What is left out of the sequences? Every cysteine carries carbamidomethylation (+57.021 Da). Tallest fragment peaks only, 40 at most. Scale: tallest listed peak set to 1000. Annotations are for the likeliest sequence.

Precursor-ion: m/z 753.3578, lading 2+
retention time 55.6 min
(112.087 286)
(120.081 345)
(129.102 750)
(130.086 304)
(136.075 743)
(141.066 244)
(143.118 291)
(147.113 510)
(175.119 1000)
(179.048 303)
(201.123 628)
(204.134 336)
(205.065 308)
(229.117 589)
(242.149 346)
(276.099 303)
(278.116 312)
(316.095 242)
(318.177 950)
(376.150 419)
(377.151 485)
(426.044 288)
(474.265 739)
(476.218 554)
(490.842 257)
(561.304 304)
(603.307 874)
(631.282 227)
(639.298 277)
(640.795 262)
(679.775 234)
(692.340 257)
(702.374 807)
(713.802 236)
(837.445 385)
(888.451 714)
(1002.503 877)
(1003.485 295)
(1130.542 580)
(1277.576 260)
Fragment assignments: [(318.177, "y3"), (1002.503, "y9"), (603.307, "y6"), (702.374, "y7"), (129.102, "y1-H2O"), (474.265, "y5"), (888.451, "y8"), (201.123, "a2"), (229.117, "b2"), (1130.542, "y11"), (147.113, "y1"), (376.150, "b3"), (204.134, "y2"), (205.065, "int M(ox)G"), (130.086, "y1-NH3"), (276.099, "int M(ox)GA"), (639.298, "y12²⁺"), (1277.576, "y12")]
Interpretation: VEM(ox)GANWVEGVNGK
Estimated probability: 99%
Runners-up: n/a
Theoretical neutral mass: 1504.6980 Da
Bonds covered: 10 of 13
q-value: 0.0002
Residues whose order the peaks leave open: V1-E2, G4-A5, G10-V11

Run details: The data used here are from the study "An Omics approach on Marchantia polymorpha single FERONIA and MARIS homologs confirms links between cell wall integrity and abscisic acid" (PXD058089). The sample is from Marchantia polymorpha. Sample conditions: run type: fraction series; material: thallus with rhizoids; pooled conditions: Tak-1, Tak-2, Mpfer-1, Mpmri-1; extract: strong cation exchange fractionation; fraction: SCX fraction 7. Protease for the digest: trypsin. The spectra come from Q Exactive Plus, and fragmentation was by HCD.